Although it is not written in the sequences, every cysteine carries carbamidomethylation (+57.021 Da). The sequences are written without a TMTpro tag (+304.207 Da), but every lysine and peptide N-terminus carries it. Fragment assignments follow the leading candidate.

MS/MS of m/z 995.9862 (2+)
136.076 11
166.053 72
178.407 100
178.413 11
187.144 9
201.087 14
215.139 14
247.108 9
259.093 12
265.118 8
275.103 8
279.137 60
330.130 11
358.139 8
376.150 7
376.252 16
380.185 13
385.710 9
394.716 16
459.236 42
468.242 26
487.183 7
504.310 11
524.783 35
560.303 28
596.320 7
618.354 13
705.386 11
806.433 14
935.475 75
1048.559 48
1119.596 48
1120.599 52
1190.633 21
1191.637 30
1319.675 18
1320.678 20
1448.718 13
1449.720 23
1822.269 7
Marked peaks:
166.053,y1
279.137,y2
380.185,y3
376.252,b1
504.310,b2
618.354,b3
705.386,b4
806.433,b5
935.475,b6
1048.559,b7
1119.596,b8
1190.633,b9
1319.675,b10
1448.718,b11
215.139,y2-CH4SO
201.087,AE internal
247.108,YT-H2O internal
259.093,EE internal
265.118,YT internal
330.130,AEE internal
136.076,immonium Y
1120.599,b8 isotope
1191.637,b9 isotope
1320.678,b10 isotope
Suggested sequence: AQNSTELAAEEYTLM[Oxidation], confident
Modifications: oxidation on M15; Precursor mass error: +2.6 ppm; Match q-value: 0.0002; Species: Homo sapiens; Observed mass: 1989.958 Da; Peptide ends: one end was not made by the enzyme; Order taken from the database: none

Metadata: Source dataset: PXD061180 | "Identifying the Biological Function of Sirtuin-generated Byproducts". Sample from Homo sapiens. Sample conditions: strain: HCT116; material: cell lysate; extract: soluble fraction after 48-58 °C heat gradient; multiplexed treatments: water control, O-acetyl-ADP-ribose, ADP-ribose, nicotinamide, NAD, AMP (1 mM each). Digestion was done with trypsin. Which instrument and fragmentation? Orbitrap Fusion Lumos and HCD.